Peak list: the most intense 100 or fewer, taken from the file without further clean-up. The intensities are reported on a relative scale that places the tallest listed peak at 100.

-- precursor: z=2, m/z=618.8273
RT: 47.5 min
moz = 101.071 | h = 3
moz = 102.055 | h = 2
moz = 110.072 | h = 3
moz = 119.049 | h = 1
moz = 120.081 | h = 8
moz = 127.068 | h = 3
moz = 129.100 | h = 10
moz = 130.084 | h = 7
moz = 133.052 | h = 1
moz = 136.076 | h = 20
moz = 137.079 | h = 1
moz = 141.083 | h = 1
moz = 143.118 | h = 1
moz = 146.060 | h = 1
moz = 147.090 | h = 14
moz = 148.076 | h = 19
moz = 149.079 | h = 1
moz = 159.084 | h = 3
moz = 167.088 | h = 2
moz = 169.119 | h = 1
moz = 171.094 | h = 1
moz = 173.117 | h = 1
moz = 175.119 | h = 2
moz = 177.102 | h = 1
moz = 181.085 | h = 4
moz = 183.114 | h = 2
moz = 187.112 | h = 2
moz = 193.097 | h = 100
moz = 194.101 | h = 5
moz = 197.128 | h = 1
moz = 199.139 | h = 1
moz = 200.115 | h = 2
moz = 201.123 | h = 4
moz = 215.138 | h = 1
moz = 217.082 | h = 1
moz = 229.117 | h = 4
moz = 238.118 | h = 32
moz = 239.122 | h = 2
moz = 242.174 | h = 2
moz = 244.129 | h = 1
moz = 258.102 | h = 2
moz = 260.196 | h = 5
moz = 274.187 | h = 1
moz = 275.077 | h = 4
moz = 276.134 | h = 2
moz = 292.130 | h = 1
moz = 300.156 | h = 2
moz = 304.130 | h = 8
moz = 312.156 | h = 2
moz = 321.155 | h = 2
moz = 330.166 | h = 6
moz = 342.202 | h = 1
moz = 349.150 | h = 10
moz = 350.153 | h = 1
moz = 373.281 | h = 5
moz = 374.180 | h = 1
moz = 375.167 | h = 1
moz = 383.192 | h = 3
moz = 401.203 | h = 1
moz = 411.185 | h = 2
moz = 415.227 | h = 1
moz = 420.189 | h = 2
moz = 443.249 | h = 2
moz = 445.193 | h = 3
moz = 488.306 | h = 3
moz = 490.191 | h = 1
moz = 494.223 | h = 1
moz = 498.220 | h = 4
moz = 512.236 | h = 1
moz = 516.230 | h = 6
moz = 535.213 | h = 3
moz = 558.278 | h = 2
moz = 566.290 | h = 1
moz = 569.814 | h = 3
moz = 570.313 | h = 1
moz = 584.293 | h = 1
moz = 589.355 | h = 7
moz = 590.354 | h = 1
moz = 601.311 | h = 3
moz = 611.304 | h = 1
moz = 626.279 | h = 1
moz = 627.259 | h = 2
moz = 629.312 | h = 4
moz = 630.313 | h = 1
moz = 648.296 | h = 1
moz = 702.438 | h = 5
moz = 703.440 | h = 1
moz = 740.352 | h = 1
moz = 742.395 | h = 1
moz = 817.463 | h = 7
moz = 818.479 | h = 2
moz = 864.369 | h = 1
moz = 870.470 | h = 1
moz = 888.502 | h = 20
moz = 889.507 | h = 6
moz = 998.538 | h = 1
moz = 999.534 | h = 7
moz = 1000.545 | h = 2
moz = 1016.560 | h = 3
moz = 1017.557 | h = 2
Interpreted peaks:
y2 +LK: 260.20
y3 +L: 373.28
y4 +D: 488.31
y5 +T: 589.36
y6 +I: 702.44
y7 +D: 817.46
y8 +A: 888.50
y9 +Q: 1016.56
b2 +(cam)-YQ: 349.15
b3 +A: 420.19
b4 +D: 535.21
b5 +I: 648.30
b7 +TD: 864.37
y1-H2O: 129.10
y1-NH3: 130.08
y9-NH3: 999.53
a1: 193.10
a2: 321.16
internal-IT-H2O: 197.13
internal-DI-CO: 201.12
internal-IT: 215.14
internal-TD: 217.08
internal-DI: 229.12
internal-ADI: 300.16
internal-DIT-H2O: 312.16
internal-DIT: 330.17
internal-DLL: 342.20
internal-ADIT: 401.20
internal-ITDL: 443.25
internal-DITD: 445.19
Q immonium: 101.07
Y immonium: 136.08
Y immonium isotope: 137.08
a1 isotope: 194.10
b2 isotope: 350.15
y5 isotope: 590.35
y6 isotope: 703.44
y8 isotope: 889.51
y9-NH3 isotope: 1000.55
y9 isotope: 1017.56
Possible sequences:
1. (cam)-YQADITDLLK (probable, 90%)
Formula: C55H89N13O19
Monoisotopic mass: 1235.6398 Da
Share of listed intensity explained: 60%
Bond coverage: 8 of 9
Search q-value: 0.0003
From protein: Metastasis-associated protein MTA1 (MTA1, Q13330)
Protein positions: 173-182
Organism: Homo sapiens
Observed mass: 1235.640 Da

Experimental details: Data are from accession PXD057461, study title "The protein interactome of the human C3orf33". The sample under study is from Homo sapiens. Recorded for this sample: strain: U2OS; material: cells; genotype: stable expression of 3xFlag-tagged C3orf33; treatment: anti-Flag affinity purification; medium: DMEM high glucose with 10% FBS; extract: anti-Flag bead eluate (3xFlag peptide competition). Protease: trypsin. For these measurements the instrument was Q Exactive.